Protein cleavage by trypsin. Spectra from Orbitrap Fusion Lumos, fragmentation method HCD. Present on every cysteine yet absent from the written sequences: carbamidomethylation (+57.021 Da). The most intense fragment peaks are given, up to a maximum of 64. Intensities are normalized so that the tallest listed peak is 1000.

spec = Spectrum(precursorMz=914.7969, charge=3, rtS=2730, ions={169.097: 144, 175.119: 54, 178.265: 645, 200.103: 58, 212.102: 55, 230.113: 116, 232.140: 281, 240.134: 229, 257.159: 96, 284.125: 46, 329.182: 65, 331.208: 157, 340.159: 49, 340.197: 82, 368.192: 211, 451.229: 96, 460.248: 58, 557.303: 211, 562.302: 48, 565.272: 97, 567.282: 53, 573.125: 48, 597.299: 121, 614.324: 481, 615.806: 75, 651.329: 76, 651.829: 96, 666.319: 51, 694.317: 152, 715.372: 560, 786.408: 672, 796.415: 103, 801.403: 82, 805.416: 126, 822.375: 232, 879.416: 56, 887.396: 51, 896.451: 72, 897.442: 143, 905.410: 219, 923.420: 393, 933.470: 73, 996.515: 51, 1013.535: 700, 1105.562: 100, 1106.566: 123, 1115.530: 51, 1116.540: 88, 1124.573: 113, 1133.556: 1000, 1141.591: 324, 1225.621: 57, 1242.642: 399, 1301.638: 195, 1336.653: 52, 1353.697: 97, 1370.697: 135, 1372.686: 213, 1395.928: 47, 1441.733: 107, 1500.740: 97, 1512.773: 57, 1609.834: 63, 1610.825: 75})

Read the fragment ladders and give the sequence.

Precursor m/z = 914.7969, charge = 3+, neutral mass = 2741.369 Da.

y ladder, starting at 19.018 for water plus a proton, read from the C-terminus:
y1 175.119: +156.101 = R
y2 232.140: +57.021 = G
y3 331.208: +99.068 = V
y4 460.248: +129.040 = E
y5 557.303: +97.055 = P
y6 614.324: +57.021 = G
y7 715.372: +101.048 = T
y8 786.408: +71.036 = A
y10 1013.535: +227.127 = maybe A + R, or L/I + N, or Q + V; order not shown
y11 1141.591: +128.056 = Q
y12 1242.642: +101.051 = T
y13 1370.697: +128.055 = Q
y14 1441.733: +71.036 = A
y15 1512.773: +71.040 = A
y16 1609.834: +97.061 = P
How far from the last y ion to MH+? 1132.54 = an unresolved gap

b series from the N-terminal end, starting value H+ (1.007):
b(n) 565.272: +564.265 = an unresolved gap
b(n) 694.317: +129.045 = E
b(n) 822.375: +128.058 = Q
b(n) 923.420: +101.045 = T
b(n) 1133.556: +210.136 = maybe L/I + P; order not shown
b(n) 1301.638: +168.082 = maybe A + P; order not shown
b(n) 1372.686: +71.048 = A
b(n) 1500.740: +128.054 = Q

Together the steps give (564.265 Da)EQT(210.136 Da)PAAQTQ(227.127 Da)ATGPEVGR, with each open stretch written as its mass.

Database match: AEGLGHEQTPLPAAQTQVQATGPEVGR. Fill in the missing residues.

564.265: AEGLGH, 564.266 by calculation
210.136: PL, 210.137 by calculation
227.127: VQ, 227.127 by calculation
Calculated mass 2741.373 Da; observed 2741.369 Da.

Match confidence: 99%
Peak labels: 1133.556 [b11], 1013.535 [y10], 786.408 [y8], 715.372 [y7], 614.324 [y6], 1242.642 [y12], 923.420 [b9], 1141.591 [y11], 232.140 [y2], 822.375 [b8], 240.134 [int. PAA], 905.410 [b9-18], 1372.686 [b14], 368.192 [int. PAAQ], 557.303 [y5], 1301.638 [b13], 331.208 [y3], 694.317 [b7], 169.097 [int. PA], 897.442 [y9-17], 1370.697 [y13], 805.416 [y16(2+)], 1106.566 [a11+i], 597.299 [y6-17], 230.113 [a3], 1124.573 [y11-17], 1441.733 [y14], 796.415 [y16-18(2+)], 1105.562 [a11], 565.272 [b6], 1500.740 [b15], 651.829 [b13(2+)+i], 1116.540 [b11-17], 801.403 [b16(2+)], 651.329 [b13(2+)], 615.806 [b12(2+)], 1610.825 [y16+i], 896.451 [y9-18], 329.182 [int. TQV], 1609.834 [y16], 200.103 [int. AQ], 460.248 [y4], 1225.621 [y12-17], 1512.773 [y15], 175.119 [y1], 567.282 [b11(2+)], 996.515 [y10-17], 666.319 [a7], 284.125 [int. GPE]